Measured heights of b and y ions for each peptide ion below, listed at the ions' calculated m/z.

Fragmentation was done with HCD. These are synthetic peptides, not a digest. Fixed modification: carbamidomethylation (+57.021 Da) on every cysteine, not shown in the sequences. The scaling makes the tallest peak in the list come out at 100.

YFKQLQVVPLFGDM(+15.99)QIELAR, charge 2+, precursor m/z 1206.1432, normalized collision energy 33
175.119 7 y1
246.156 4 y2
311.139 9 b2
359.240 10 y3
439.234 10 b3
488.283 7 y4
567.293 44 b4
601.367 4 y5
680.377 26 b5
703.361 1 y12^2+
729.425 2 y6
808.435 16 b6
876.461 18 y7
907.504 29 b7
1006.572 35 b8
1048.509 11 y9
1051.077 5 y18^2+
1195.578 7 y10
1308.662 4 y11
1363.777 1 b11
1405.714 100 y12
1504.783 22 y13
1603.851 10 y14
1731.910 4 y15
1844.994 2 y16

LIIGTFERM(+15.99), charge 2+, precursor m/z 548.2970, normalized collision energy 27
166.053 2 y1
227.175 63 b2
322.154 3 y2
340.259 5 b3
350.160 2 y5^2+
397.281 2 b4
435.213 22 y7^2+
451.197 5 y3
491.755 2 y8^2+
598.265 12 y4
699.313 14 y5
756.334 72 y6
869.419 100 y7
930.541 1 b8
982.503 4 y8

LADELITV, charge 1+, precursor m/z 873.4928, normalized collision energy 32
185.128 6 b2
219.134 8 y2
300.155 32 b3
332.218 2 y3
429.198 100 b4
542.282 60 b5
655.366 5 b6
756.414 3 b7

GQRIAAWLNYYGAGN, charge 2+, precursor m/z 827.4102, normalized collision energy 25
133.061 16 y1
186.087 9 b2
190.082 20 y2
261.119 20 y3
318.141 61 y4
342.188 11 b3
448.759 4 b8^2+
455.272 16 b4
481.204 71 y5
505.780 23 b9^2+
526.310 44 b5
587.312 64 b10^2+
597.347 56 b6
644.267 27 y6
668.844 23 b11^2+
697.354 39 b12^2+
732.873 33 b13^2+
758.310 21 y7
761.383 21 b14^2+
783.426 84 b7
871.394 15 y8
896.510 90 b8
1010.553 78 b9
1057.474 10 y9
1128.511 5 y10
1173.616 100 b10
1336.680 85 b11
1393.701 19 b12
1464.738 5 b13

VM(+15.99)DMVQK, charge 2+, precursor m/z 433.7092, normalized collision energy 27
147.113 49 y1
247.111 23 b2
275.171 18 y2
362.138 18 b3
384.175 17 y6^2+
493.179 20 b4
505.280 14 y4
620.307 87 y5
767.343 100 y6

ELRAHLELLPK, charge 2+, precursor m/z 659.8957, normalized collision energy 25
244.166 100 y2
425.233 15 b7^2+
481.775 38 b8^2+
538.317 23 b9^2+
595.374 23 y10^2+
962.542 8 b8
1075.626 92 b9

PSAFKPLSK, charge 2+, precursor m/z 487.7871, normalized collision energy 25
147.113 18 y1
185.092 44 b2
234.145 18 y2
256.129 19 b3
347.229 3 y3
360.226 3 y6^2+
371.218 2 b7^2+
395.745 26 y7^2+
403.198 12 b4
414.734 2 b8^2+
439.261 73 y8^2+
444.282 35 y4
531.293 12 b5
572.377 21 y5
719.445 38 y6
741.429 12 b7
790.482 80 y7
828.461 17 b8
877.514 100 y8

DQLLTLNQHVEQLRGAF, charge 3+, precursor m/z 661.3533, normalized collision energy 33
166.086 34 y1
237.123 1 y2
244.093 100 b2
294.145 3 y3
357.177 26 b3
450.246 7 y4
470.261 2 b4
528.783 10 y9^2+
563.330 6 y5
571.309 2 b5
592.812 2 y10^2+
649.834 15 y11^2+
691.389 8 y6
706.376 14 y12^2+
756.900 33 y13^2+
813.442 25 y14^2+
820.431 21 y7
869.984 13 y15^2+
919.500 15 y8
1056.558 14 y9
1184.617 3 y10
1298.660 3 y11

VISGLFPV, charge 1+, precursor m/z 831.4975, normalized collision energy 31
118.086 1 y1
213.160 11 b2
215.139 100 y2
300.192 4 b3
357.213 30 b4
362.207 53 y3
470.297 34 b5
617.366 21 b6

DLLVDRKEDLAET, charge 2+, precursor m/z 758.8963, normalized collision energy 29
120.066 13 y1
229.118 100 b2
342.202 56 b3
441.271 10 b4
485.272 10 b8^2+
542.785 16 b9^2+
599.327 14 b10^2+
634.846 13 b11^2+
644.841 14 y11^2+
699.367 43 b12^2+
701.383 19 y12^2+
712.399 7 b6
840.494 10 b7
961.495 9 y8
969.536 20 b8
1076.522 12 y9
1084.563 29 b9
1175.590 15 y10
1197.647 13 b10
1268.684 19 b11
1288.674 7 y11

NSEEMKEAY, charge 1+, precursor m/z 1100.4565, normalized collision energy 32
202.082 43 b2
331.125 28 b3
460.167 100 b4
510.256 28 y4
848.345 56 b7
919.383 32 b8